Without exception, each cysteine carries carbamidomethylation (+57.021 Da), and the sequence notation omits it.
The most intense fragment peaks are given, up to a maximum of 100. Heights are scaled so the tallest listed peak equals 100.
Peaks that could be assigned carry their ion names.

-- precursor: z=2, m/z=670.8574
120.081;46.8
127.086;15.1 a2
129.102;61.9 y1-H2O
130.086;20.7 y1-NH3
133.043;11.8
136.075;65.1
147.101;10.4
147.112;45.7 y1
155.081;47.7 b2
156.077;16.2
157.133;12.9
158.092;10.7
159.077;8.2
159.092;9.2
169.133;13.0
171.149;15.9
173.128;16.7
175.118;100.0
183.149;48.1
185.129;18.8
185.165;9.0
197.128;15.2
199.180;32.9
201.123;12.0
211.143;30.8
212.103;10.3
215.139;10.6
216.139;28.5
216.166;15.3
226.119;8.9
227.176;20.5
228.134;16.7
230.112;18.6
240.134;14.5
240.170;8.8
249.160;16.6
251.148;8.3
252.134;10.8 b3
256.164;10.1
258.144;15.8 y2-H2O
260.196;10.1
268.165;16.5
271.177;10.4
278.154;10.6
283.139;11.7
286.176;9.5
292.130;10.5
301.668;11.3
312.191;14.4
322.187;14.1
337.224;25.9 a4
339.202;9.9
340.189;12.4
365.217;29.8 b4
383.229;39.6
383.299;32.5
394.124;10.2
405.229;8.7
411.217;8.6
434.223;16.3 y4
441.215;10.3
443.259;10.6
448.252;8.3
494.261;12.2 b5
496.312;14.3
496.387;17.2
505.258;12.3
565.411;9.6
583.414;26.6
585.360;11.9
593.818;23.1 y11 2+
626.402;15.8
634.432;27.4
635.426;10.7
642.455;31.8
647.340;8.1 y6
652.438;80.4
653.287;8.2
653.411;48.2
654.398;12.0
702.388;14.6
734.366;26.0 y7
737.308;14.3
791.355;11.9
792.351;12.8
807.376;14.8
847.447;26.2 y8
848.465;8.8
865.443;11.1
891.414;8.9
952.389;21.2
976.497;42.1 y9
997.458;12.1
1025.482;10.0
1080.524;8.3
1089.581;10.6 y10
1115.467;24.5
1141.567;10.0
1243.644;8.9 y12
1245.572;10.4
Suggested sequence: PGPIEISNVSAEK [0.99]
Modifications: none; Molecular formula: C58H97N15O21; Monoisotopic mass: 1339.6983 Da; Mass error: +1.4 ppm; Share of listed intensity explained: 23%; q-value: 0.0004; Protein: Titin (Ttn, A2ASS6); Position in protein: 22265-22277; Organism: Mus musculus; Observed mass: 1339.700 Da; Cleavage: one end was not made by the enzyme; Order not fixed by the main ion series: N8-V9, S10-E12

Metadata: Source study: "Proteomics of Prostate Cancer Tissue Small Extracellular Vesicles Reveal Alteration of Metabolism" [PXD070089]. The sample material stems from Mus musculus. Sample conditions: material: prostate tissue small extracellular vesicles; extract: ultracentrifugation with iodixanol density cushion. Digestion enzyme: trypsin. MS instrument: Q Exactive HF | fragmentation: HCD.